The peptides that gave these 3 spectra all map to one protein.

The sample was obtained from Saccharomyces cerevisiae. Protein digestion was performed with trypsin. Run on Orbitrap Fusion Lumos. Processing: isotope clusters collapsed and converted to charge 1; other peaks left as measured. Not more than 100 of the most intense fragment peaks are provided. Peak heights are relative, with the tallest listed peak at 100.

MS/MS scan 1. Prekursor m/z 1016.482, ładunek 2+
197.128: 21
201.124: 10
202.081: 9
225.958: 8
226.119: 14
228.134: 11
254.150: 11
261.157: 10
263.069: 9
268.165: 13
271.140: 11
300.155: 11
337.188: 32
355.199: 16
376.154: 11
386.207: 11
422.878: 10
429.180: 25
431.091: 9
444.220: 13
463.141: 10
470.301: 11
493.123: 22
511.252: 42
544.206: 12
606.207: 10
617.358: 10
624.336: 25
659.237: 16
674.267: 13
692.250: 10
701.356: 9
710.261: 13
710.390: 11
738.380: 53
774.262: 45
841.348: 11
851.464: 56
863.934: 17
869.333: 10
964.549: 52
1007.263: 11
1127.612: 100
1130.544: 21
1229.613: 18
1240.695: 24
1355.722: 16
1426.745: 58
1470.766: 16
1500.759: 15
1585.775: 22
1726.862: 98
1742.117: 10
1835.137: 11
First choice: EGLM[Oxidation]DDDIYLLNINSYK (confident, 99%)
Annotated peaks:
y9 1127.612
y7 851.464
y6 738.380
y8 964.549
b7-18 774.262
y4 511.252
b4-18 429.180
y5 624.336
y10 1240.695
internal M[Oxidation]DDD 493.123
y13 1585.775
y11 1355.722
b6-18 659.237
b5-18 544.206
b3 300.155
internal LN 228.134
internal LM[Oxidation]D 376.154
internal M[Oxidation]D 263.069
internal NS 202.081

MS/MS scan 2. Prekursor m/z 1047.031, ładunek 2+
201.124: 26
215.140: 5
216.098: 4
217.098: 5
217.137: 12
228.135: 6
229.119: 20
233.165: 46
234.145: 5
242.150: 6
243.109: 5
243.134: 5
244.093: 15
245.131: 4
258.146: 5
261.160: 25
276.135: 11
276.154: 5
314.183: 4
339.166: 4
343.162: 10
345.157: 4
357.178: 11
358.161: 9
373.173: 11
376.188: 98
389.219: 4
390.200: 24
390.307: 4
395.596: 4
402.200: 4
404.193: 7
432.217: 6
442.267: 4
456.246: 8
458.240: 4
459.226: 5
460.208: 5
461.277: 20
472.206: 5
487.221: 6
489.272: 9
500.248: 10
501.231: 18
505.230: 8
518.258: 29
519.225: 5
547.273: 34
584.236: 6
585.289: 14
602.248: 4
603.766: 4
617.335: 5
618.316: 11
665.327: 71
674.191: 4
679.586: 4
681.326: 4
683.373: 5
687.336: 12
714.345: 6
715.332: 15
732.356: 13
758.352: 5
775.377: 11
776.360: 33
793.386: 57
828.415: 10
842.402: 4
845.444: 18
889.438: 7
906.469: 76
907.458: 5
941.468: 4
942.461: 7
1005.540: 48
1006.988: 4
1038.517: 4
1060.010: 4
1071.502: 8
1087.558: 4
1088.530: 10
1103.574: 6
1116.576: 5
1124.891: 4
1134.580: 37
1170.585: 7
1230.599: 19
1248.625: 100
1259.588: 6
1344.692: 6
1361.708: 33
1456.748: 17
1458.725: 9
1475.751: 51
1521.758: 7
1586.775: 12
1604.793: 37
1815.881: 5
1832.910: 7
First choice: FLDIENLNEVIQFQNEK (confident, 99%)
Annotated peaks:
y10 1248.625
b3 376.188
y7 906.469
y5 665.327
y6 793.386
y12 1475.751
y8 1005.540
a2 233.165
y13 1604.793
y9 1134.580
y6-17 776.360
y11 1361.708
y4 518.258
internal LD-28 201.124
b2 261.160
y3 390.200
a4 461.277
internal LD 229.119
b7 845.444
y4-17 501.231
b6-17 715.332
internal EN 244.093
b6 732.356
y13-18 1586.775
b5 618.316
y6-18 775.377
y3-17 373.173
internal QF 276.135
internal IEN 357.178
y4-18 500.248
internal NEV 343.162
b9 1088.530
b7-17 828.415
internal DIE 358.161
b4 489.272
y12-17 1458.725
internal LNEV 456.246
b9-17 1071.502
internal QFQ 404.193
y15 1832.910
b8-17 942.461
y7-17 889.438
y11-17 1344.692
internal IQ 242.150
internal NL 228.135
b6-18 714.345
y2-18 258.146
internal IE 243.134
y2 276.154
internal FQNE 519.225
internal DIEN 472.206
internal QN 243.109
y9-18 1116.576
internal IE-28 215.140
y15-17 1815.881
b8-18 941.468
internal IQF 389.219
internal IEN-18 339.166
prec-17^2 1038.517
internal EN-28 216.098

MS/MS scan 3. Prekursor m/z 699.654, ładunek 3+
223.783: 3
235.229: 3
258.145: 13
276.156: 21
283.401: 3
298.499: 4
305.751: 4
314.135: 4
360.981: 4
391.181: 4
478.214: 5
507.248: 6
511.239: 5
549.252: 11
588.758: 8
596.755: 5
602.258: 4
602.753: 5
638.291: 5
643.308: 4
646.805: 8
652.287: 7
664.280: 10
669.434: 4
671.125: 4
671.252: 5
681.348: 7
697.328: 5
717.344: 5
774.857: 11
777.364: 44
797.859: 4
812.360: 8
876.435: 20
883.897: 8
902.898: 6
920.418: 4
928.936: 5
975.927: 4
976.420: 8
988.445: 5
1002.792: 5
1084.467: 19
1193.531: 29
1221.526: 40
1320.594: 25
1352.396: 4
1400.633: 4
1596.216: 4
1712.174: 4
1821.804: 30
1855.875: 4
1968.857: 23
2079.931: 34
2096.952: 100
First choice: KSDTAGHDSANHVIDASDEK (confident, 99%)
Annotated peaks:
prec 2096.952
y7 777.364
b12 1221.526
b18 1821.804
a12 1193.531
b13 1320.594
y19 1968.857
y2 276.156
y8 876.435
b11 1084.467
y2-18 258.145
b15^2 774.857
y5 549.252
y6 664.280
b8 812.360
y19-17^2 976.420
y17^2 883.897
b13-17^2 652.287
b18-17^2 902.898
y9^2 507.248
b12-17^2 602.753
b14^2 717.344
y4 478.214
b7 697.328
b19^2 975.927
b12-18^2 602.258
y13 1400.633
y12^2 643.308
y15^2 797.859
b3-17 314.135
y3 391.181

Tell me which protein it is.
Kelch repeat-containing protein 1 (KEL1, P38853).

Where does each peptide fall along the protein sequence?
EGLMDDDIYLLNINSYK (207-223), KSDTAGHDSANHVIDASDEK (726-745), FLDIENLNEVIQFQNEK (864-880).

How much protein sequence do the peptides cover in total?
5%, that is 54 of 1164 residues.